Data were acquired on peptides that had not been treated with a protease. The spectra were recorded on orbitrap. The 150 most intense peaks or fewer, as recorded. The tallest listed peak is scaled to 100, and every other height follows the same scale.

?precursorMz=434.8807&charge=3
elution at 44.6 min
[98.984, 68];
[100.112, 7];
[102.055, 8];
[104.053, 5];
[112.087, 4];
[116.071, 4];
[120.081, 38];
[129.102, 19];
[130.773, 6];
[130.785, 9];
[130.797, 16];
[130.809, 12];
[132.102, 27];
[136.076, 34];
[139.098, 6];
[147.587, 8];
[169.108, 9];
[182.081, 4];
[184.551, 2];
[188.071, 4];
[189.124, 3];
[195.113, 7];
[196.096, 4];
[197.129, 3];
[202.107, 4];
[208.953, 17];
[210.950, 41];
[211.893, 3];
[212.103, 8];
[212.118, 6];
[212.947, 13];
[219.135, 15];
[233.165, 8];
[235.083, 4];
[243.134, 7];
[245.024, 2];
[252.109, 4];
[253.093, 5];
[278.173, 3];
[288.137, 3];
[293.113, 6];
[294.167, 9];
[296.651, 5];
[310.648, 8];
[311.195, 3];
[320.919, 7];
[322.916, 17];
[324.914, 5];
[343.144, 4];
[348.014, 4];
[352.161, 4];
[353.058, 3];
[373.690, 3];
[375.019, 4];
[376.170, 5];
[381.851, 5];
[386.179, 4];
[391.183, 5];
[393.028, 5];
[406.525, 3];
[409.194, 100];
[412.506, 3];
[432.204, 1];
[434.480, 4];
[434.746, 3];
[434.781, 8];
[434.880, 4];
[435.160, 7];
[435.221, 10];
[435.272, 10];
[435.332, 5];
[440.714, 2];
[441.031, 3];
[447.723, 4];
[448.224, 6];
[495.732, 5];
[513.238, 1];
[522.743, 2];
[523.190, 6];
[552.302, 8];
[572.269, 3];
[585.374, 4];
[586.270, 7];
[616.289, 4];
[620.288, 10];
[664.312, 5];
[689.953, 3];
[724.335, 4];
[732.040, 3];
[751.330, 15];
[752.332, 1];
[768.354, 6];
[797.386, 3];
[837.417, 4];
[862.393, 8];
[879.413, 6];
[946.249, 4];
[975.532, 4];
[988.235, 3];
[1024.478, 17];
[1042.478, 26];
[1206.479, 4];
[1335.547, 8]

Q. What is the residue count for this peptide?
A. 10 residues.

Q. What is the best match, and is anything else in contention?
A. {"RHDPNMKYEL": "99%"}

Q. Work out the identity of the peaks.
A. y1+ = 132.102; y4+ = 552.302; y6+ = 797.386; y7++ = 447.723; b2+ = 294.167; b2++ = 147.587; b3+ = 409.194; b5+ = 620.288; b5++ = 310.648; b6+ = 751.330; b6++ = 376.170; b9++ = 586.270; y2-H2O+ = 243.134; b3-H2O+ = 391.183; b3-H2O++ = 196.096; b7-NH3+ = 862.393; b8-H2O+ = 1024.478; b8-NH3++ = 513.238; prec+++ = 434.880; int. PNM = 343.144; E immonium = 102.055; M immonium = 104.053; R-NH3 immonium = 112.087; Y immonium = 136.076; b6+ isotope = 752.332

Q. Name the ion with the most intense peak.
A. The peak at m/z 409.194 comes from b3+, that is, the first 3 residues (RHD), charge 1+.